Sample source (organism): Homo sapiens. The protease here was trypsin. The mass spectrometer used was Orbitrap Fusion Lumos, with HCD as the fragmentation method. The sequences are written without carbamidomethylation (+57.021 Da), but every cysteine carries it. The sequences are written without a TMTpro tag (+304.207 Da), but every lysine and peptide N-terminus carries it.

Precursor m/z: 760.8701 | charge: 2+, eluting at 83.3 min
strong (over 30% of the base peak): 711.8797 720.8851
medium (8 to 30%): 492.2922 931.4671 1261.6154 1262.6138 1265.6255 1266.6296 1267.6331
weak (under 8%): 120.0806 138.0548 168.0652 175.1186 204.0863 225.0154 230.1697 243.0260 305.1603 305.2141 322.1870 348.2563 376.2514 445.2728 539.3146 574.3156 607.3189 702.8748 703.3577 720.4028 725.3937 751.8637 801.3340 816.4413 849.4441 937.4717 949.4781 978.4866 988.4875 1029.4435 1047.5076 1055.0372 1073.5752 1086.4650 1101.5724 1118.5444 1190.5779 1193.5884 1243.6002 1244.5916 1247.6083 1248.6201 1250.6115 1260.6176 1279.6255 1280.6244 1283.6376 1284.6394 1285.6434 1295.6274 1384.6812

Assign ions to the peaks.
precursor-H3PO4(2+) = 711.8797; y4 = 492.2922; b6-H3PO4 = 931.4671; y1 = 175.1186; b1 = 376.2514; y8 = 978.4866; y6 = 720.4028; y9-H3PO4 = 1047.5076; b4-H3PO4 = 703.3577; y2-NH3 = 305.1603; b7-H3PO4 = 988.4875; y7 = 849.4441; b8-H3PO4 = 1101.5724; b2-H3PO4 = 445.2728; y5 = 607.3189; b6 = 1029.4435; b3-H3PO4 = 574.3156; b4 = 801.3340; a1 = 348.2563; immonium F = 120.0806; b5-H3PO4 = 816.4413; b7 = 1086.4650; precursor-H2O(2+) = 751.8637; intact tag = 305.2141; y2 = 322.1870

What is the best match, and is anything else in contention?
AS[+79.9663]EELDGLFR
ID confidence: 99%
Lower-ranked matches: none found

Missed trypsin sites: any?
Count: 0.

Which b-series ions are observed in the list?
b1, b4, b6 and b7.

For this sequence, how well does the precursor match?
+0.8 ppm, based on a calculated m/z of 760.8695.

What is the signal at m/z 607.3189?
The peak at m/z 607.3189 is the ion y5, which here means the last 5 residues (DGLFR), charge 1+.